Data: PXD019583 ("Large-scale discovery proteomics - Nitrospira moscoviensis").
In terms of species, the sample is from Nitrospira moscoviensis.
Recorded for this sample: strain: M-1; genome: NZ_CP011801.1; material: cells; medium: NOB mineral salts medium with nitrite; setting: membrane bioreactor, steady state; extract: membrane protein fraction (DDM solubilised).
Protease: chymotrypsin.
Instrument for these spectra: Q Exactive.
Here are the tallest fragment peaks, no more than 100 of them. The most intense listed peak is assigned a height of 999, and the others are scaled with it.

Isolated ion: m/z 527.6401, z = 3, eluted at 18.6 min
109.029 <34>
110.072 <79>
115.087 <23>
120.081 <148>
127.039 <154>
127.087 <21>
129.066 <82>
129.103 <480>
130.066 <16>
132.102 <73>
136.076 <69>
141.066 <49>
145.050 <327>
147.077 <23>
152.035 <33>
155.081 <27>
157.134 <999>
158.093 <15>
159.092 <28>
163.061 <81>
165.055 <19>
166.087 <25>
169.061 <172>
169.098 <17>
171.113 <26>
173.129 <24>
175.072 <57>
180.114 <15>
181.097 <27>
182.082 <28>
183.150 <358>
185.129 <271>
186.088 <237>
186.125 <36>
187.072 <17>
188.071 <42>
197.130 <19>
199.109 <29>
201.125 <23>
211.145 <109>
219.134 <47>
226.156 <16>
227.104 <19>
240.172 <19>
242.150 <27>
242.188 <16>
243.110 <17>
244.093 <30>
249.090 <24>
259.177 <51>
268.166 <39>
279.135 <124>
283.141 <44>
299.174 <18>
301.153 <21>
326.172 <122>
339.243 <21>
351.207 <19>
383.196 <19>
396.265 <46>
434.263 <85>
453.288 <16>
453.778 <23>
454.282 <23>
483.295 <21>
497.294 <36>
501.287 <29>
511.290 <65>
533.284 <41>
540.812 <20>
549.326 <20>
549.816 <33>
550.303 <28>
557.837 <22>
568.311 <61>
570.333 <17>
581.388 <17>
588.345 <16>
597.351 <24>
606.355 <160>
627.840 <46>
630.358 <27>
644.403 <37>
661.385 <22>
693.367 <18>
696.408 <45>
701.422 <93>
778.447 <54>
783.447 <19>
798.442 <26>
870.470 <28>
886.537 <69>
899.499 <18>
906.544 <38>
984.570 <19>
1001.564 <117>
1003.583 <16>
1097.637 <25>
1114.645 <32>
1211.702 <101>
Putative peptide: AIGQPIDGKGPIKSSL
Est. probability: 99%
Modified residues: none | Formula: C70H121N19O22 | Share of listed intensity explained: 40% | Cleavages seen: 11 of 15 | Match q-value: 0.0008 | Protein match: ATP synthase subunit alpha (atpA, A0A0K2G725) | Location: 110-125
Matched peaks:
| m/z | ion |
|---|---|
| 132.10 | y1 |
| 157.13 | a2 |
| 185.13 | b2 |
| 201.13 | y2-18 |
| 219.13 | y2 |
| 242.15 | b3 |
| 268.17 | GPI internal |
| 283.14 | GQP internal |
| 299.17 | IGQ internal |
| 301.15 | DGK internal |
| 326.17 | PID internal |
| 383.20 | PIDG internal |
| 396.27 | KGPI internal |
| 434.26 | y4 |
| 501.29 | y10^2+ |
| 511.29 | PIDGK internal |
| 568.31 | PIDGKG internal |
| 597.35 | y12-18^2+ |
| 606.36 | y12^2+ |
| 644.40 | y6 |
| 661.39 | y13-18^2+ |
| 701.42 | y7 |
| 886.54 | y9 |
| 1001.56 | y10 |
| 1114.65 | y11 |
| 1211.70 | y12 |